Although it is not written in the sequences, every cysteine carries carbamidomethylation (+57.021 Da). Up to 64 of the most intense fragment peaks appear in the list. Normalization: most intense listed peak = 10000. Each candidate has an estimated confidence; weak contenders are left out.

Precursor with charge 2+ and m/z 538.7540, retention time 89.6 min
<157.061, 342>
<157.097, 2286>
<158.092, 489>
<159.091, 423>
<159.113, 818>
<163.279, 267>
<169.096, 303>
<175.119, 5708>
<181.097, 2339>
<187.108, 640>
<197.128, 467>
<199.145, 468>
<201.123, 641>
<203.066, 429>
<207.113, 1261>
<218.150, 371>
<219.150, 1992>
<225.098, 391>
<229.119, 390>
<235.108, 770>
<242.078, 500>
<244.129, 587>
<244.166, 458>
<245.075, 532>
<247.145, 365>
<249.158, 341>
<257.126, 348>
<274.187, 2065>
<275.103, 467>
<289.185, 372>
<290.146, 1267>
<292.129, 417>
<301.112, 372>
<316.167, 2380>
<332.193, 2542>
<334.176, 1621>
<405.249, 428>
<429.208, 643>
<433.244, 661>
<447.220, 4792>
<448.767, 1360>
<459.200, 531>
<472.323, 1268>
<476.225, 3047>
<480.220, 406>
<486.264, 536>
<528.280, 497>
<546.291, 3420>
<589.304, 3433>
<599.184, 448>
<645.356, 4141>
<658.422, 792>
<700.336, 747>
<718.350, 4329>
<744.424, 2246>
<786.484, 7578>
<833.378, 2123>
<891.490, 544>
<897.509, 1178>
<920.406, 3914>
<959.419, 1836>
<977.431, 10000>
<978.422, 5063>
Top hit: VGSDELWDR
Confidence: 0.99
PTMs: none
Calculated mass: 1075.4934 Da
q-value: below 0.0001
Protein match: Threonine--tRNA ligase (thrS, Q9I099)
Protein positions: 427-435
Species: Pseudomonas aeruginosa
Measured neutral mass: 1075.493 Da
Labelled peaks:
* 977.431 = y8
* 175.119 = y1
* 718.350 = y5
* 920.406 = y7
* 589.304 = y4
* 476.225 = y3
* 157.097 = b2
* 833.378 = y6
* 959.419 = y8-H2O
* 290.146 = y2
* 700.336 = y5-H2O
* 244.129 = b3
* 245.075 = internal DE
* 459.200 = y3-NH3
* 158.092 = y1-NH3
* 203.066 = internal SD
* 159.091 = Imm-W

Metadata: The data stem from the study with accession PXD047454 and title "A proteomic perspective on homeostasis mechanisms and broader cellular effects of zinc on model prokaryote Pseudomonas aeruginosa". Derived from Pseudomonas aeruginosa PAO1. Sample conditions: material: cells; medium: M9 minimal medium; time: 16 h (mid-log phase). The proteins were cleaved with trypsin. Note that the instrument was Q Exactive.